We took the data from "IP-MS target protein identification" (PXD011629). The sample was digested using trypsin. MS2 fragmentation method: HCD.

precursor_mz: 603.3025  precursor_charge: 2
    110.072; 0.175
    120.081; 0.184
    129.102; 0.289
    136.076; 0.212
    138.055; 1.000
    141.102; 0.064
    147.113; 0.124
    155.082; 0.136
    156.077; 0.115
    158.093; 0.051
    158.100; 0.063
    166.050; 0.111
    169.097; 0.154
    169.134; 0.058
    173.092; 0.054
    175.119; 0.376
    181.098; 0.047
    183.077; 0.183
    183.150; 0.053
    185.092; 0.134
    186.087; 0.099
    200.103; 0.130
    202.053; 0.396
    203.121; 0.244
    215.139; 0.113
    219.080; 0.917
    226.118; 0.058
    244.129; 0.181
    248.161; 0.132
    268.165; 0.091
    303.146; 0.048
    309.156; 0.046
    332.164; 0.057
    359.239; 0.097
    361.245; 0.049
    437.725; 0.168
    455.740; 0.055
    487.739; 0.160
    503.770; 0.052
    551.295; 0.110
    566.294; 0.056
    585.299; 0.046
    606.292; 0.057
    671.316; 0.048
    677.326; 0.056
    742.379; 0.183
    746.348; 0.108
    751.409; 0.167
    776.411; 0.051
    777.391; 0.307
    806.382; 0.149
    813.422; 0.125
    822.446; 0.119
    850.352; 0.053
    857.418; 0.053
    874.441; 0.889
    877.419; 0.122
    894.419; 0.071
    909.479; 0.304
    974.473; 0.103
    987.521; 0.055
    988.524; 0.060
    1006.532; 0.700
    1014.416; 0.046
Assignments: y1 at 147.113; y5 at 566.294; y7 at 777.391; y8 at 874.441; y8^2 at 437.725; y9 at 987.521; b2 at 219.080; b3 at 332.164; y1-H2O at 129.102; y8-NH3 at 857.418; b2-CH4SO at 155.082; b3-CH4SO at 268.165; internal-PPN at 309.156; internal-PPNSFQ at 671.316; imm(F) at 120.081; y9 13C at 988.524
First choice: AM[+15.9949]LPPNSFQGK
Confidence: secure
Monoisotopic mass: 1204.5910 Da
Mass error: -0.5 ppm
Share of listed intensity explained: 32%
Species: Homo sapiens
Apparently also in the isolation window: AQPSASLGVGYR, charge 2, m/z 603.32; its peaks: y1 at 175.119; b2 at 200.103; y5 at 551.295; y7 at 751.409; y8 at 822.446; y9 at 909.479; y10 at 1006.532